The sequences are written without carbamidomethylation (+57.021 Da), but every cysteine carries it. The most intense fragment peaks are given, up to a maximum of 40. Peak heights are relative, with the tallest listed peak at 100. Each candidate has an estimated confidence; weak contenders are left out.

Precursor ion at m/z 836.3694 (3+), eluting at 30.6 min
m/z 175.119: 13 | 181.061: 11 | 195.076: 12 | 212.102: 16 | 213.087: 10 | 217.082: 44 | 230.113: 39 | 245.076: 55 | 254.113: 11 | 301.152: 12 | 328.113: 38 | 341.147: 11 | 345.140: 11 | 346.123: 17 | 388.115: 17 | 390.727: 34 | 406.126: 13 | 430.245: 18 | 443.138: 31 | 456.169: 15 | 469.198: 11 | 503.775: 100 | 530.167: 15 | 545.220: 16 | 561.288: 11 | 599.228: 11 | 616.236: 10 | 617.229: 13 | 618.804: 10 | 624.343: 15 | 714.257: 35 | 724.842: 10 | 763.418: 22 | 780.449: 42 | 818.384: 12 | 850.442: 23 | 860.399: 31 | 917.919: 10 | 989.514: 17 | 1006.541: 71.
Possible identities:
- DETQAENPSSPDDDPEPPRPTGR, 99%
Modifications: none; Chemical formula: C101H155N31O44; Backbone bonds with an ion: 11 of 22; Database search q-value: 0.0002; Species: Proteus mirabilis; Observed mass: 2506.086 Da; Residues whose order the peaks leave open: D1-E2, Q4-A5, E6-N7, P8-S10, P11-D12, P15-E16, P17-R19, P20-G22
Marked peaks: 175.119 y(1), 212.102 internal NP, 213.087 internal PD, 217.082 a(2), 230.113 internal TQ, 245.076 b(2), 301.152 internal TQA, 328.113 b(3)-H2O, 341.147 internal ENP, 346.123 b(3), 390.727 y(7)^2, 430.245 y(4), 443.138 internal PDDD, 456.169 b(4)-H2O, 503.775 y(9)^2, 545.220 b(5), 561.288 y(10)^2, 599.228 internal PSSPDD, 618.804 y(11)^2, 724.842 y(13)^2, 763.418 y(7)-NH3, 780.449 y(7), 860.399 y(16)^2, 989.514 y(9)-NH3, 1006.541 y(9)

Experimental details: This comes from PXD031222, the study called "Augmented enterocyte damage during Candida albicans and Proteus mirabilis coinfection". Species listed for the study: Candida albicans and Proteus mirabilis HI4320. Sample details: strain: HI4320; medium: KBM cell culture medium; treatment: none (unconditioned medium); time: 5 h. Digest: trypsin. Data acquired on Q Exactive HF.